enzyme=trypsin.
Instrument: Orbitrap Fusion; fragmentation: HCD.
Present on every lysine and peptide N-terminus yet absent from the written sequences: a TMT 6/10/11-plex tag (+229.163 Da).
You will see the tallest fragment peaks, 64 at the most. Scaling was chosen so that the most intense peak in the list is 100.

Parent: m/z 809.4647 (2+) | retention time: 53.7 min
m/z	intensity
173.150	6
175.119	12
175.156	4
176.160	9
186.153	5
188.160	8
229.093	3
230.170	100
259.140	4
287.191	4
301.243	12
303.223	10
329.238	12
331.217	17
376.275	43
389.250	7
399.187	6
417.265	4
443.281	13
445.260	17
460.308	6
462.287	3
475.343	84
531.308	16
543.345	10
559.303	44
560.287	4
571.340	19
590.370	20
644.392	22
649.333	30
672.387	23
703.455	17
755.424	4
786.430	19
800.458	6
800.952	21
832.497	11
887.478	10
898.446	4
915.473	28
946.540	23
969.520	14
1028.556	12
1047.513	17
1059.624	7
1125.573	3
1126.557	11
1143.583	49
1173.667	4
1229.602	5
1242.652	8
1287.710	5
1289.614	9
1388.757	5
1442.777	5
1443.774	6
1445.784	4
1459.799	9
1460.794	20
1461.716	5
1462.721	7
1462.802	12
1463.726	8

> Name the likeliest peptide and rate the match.
TNNINELDVK [almost certain]

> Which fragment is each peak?
229.093 internal NN | 230.170 whole tag | 303.223 a1 | 331.217 b1 | 376.275 y1 | 417.265 a2 | 445.260 b2 | 475.343 y2 | 531.308 a3 | 559.303 b3 | 590.370 y3 | 644.392 a4 | 672.387 b4 | 703.455 y4 | 786.430 b5 | 800.458 precursor-H2O++ | 800.952 precursor-NH3++ | 832.497 y5 | 887.478 a6 | 898.446 b6-NH3 | 915.473 b6 | 946.540 y6 | 1028.556 b7 | 1059.624 y7 | 1125.573 b8-H2O | 1126.557 b8-NH3 | 1143.583 b8 | 1173.667 y8 | 1242.652 b9 | 1287.710 y9

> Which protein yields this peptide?
Peroxin 11c, isoform B (Pex11c, A0A0B4K701), residues 161 to 170.